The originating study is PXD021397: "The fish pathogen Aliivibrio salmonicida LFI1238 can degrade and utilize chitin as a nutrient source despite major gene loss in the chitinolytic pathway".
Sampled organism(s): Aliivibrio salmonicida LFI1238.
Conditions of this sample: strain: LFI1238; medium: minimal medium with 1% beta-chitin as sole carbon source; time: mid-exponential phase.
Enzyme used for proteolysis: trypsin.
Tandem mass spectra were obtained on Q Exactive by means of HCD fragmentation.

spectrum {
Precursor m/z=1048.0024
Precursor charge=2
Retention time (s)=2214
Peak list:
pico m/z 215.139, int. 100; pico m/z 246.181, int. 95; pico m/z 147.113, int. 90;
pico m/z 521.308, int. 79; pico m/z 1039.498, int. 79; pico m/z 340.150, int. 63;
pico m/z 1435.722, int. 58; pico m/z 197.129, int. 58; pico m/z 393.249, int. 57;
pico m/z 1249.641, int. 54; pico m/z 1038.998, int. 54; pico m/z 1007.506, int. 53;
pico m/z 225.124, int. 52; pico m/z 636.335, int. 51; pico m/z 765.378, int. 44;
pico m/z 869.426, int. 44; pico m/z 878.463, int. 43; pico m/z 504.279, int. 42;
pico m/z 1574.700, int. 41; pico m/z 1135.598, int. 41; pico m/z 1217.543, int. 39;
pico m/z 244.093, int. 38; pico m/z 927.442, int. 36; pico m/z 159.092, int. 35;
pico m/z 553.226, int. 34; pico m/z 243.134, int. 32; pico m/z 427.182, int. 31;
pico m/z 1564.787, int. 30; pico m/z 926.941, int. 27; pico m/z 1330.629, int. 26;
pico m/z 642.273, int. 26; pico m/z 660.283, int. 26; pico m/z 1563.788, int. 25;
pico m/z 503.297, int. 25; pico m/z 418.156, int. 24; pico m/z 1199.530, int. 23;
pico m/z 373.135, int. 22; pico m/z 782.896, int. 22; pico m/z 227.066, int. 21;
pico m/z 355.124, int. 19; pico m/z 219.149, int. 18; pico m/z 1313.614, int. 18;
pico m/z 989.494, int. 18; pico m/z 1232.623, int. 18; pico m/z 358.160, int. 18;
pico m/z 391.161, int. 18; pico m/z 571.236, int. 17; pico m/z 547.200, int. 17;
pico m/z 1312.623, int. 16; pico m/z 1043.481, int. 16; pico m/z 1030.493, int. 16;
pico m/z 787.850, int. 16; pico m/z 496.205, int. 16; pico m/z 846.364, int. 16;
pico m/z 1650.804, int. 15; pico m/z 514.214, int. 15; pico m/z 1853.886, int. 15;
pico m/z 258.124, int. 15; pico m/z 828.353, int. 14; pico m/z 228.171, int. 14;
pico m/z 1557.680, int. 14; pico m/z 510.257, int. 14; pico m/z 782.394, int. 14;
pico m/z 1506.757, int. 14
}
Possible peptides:
#1 EIDSSGAWNKEIEDQFVK [very strong]
Mods: none | Calculated mass: 2093.9906 Da | Precursor mass error: -0.2 ppm | Share of listed intensity explained: 87% | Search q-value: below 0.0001 | Protein's organism: Aliivibrio salmonicida | Neutral mass: 2093.990 Da | Residues the ladder does not order: E1-I2
Assigned peaks:
147.113 y1
159.092 W immonium
215.139 a2
225.124 b2-H2O
228.171 y2-H2O
243.134 b2
244.093 internal-DQ
246.181 y2
258.124 internal-AW
340.150 b3-H2O
355.124 internal-EDQ-H2O
358.160 b3
373.135 internal-EDQ
391.161 internal-DQF
393.249 y3
427.182 b4-H2O
503.297 y4-H2O
504.279 y4-NH3
514.214 b5-H2O
521.308 y4
571.236 b6-H2O
636.335 y5
642.273 b7-H2O
660.283 b7
765.378 y6
782.394 y13 2+
782.896 y13 2+ iso1
787.850 b14 2+
828.353 b8-H2O
846.364 b8
869.426 y15 2+
878.463 y7
926.941 y16 2+
927.442 y16 2+ iso1
989.494 y8-H2O
1007.506 y8
1038.998 precursor-H2O 2+
1039.498 precursor-NH3 2+
1135.598 y9
1199.530 b11-H2O
1217.543 b11
1232.623 y10-NH3
1249.641 y10
1312.623 b12-H2O
1330.629 b12
1435.722 y11
1506.757 y12
1557.680 b14-NH3
1563.788 y13
1564.787 y13 iso1
1574.700 b14
1650.804 y14